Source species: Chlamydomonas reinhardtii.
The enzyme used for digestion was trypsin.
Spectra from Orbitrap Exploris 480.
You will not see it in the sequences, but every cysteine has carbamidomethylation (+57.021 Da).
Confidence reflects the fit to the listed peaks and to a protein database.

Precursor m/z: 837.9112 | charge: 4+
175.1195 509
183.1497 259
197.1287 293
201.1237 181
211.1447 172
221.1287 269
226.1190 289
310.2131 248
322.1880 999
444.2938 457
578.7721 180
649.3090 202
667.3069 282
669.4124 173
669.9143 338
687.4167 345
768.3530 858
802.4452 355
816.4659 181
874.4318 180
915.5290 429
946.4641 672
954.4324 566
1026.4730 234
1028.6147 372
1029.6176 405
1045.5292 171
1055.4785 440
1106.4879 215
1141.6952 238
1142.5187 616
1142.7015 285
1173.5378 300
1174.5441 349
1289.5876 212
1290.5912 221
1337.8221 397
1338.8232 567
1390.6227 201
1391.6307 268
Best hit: GPAPLSLALAHCDVAESGLVTFSTWTETDFR, highly likely, 90%
PTMs: only the fixed ones
Explained intensity: 39%
Backbone bonds with an ion: 10 of 30
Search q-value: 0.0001
Protein match: Cytochrome b6-f complex iron-sulfur subunit, chloroplastic (petC, P49728)
Protein's organism: Chlamydomonas reinhardtii
Neutral mass: 3347.616 Da
Stretches of unproven order: G1-A3, P4-V20, E27-D29
Assigned peaks: {"175.12": "y1 +R", "322.19": "y2 +F", "667.31": "y5 +ETD", "768.35": "y6 +T", "954.43": "y7 +W", "1055.48": "y8 +T", "1142.52": "y9 +S", "1289.59": "y10 +F", "1390.62": "y11 +T", "226.12": "b3 +GPA", "1290.59": "y10 isotope", "1391.63": "y11 isotope"}
Apparently also in the isolation window: RM[Oxidation]PTFFETFPVLLLDKDGIVR, charge 3, m/z 837.45; its peaks: y4 444.29, y6 687.42, y7 802.45, y8 915.53, b8 1026.47, y9 1028.61, y10 1141.70, b9 1173.54, y12 1337.82